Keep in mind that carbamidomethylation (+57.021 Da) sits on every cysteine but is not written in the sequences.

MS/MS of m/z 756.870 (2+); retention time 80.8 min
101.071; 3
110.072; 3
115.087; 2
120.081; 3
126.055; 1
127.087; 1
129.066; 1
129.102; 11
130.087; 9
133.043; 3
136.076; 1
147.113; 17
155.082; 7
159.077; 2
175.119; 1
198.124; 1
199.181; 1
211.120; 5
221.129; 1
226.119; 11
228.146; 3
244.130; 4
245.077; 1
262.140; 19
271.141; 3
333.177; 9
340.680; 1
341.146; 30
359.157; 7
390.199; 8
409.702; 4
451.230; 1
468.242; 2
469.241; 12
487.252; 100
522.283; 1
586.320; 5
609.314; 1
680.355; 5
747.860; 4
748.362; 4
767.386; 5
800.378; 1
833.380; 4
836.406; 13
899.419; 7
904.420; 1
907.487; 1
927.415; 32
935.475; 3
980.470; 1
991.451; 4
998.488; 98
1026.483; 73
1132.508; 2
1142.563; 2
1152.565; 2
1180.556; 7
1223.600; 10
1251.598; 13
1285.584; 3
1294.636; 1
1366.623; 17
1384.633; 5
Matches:
  ARFFSASCVPGADK | 99%
PTMs: only the fixed ones | Theoretical neutral mass: 1511.7191 Da | Protein's organism: Homo sapiens | Observed mass: 1511.725 Da
Marked peaks: 147.11 [y1] | 262.14 [y2] | 333.18 [y3] | 390.20 [y4] | 487.25 [y5] | 586.32 [y6] | 833.38 [y8] | 904.42 [y9] | 991.45 [y10] | 1285.58 [y12] | 228.15 [b2] | 522.28 [b4] | 609.31 [b5] | 680.36 [b6] | 767.39 [b7] | 927.42 [b8] | 1026.48 [b9] | 1180.56 [b11] | 1251.60 [b12] | 1366.62 [b13] | 129.10 [y1-H2O] | 130.09 [y1-NH3] | 244.13 [y2-H2O] | 469.24 [y5-H2O] | 211.12 [b2-NH3] | 899.42 [a8] | 998.49 [a9] | 1152.57 [a11] | 1223.60 [a12] | 747.86 [precursor-H2O++] | 101.07 [internal GA-CO] | 127.09 [internal PG-CO] | 129.07 [internal GA] | 155.08 [internal PG] | 159.08 [internal SA] | 226.12 [internal PGA] | 341.15 [internal PGAD] | 120.08 [imm. F] | 133.04 [imm. C(cam)] | 748.36 [precursor-H2O++ M+1]

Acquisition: Source species: Homo sapiens. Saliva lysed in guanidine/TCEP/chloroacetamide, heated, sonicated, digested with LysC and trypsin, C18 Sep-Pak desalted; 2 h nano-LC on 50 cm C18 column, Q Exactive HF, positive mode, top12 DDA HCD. Sample conditions: material: stimulated saliva; extract: LysC and trypsin digest; method: nano-LC C18 reversed phase, Q Exactive HF, top12 DDA HCD. Ions fragmented via HCD.